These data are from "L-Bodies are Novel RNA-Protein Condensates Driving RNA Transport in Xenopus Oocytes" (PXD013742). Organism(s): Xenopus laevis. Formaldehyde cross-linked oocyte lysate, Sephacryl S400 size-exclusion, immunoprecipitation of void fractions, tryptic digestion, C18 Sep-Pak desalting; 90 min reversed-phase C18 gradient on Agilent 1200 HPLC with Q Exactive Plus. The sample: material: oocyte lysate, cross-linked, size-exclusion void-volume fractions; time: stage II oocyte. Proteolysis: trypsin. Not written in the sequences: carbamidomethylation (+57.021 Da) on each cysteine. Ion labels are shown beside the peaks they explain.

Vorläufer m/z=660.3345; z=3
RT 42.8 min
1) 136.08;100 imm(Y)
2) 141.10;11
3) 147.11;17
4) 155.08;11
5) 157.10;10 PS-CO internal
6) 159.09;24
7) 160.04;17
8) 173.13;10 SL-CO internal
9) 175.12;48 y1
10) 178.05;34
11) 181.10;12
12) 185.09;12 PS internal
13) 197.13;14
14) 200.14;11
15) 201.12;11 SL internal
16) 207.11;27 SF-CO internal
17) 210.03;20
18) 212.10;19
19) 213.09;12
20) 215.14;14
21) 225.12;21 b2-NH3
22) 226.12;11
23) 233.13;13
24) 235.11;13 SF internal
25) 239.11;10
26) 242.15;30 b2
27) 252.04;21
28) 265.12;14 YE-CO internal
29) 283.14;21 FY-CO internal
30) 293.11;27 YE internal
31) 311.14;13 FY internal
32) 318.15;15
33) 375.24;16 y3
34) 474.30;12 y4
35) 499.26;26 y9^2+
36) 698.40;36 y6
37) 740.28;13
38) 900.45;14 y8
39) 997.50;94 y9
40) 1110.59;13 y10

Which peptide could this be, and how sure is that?
IQTSFYELPSDSHVSLR, probability 99%

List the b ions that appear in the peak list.
b2.

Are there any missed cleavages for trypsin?
Zero.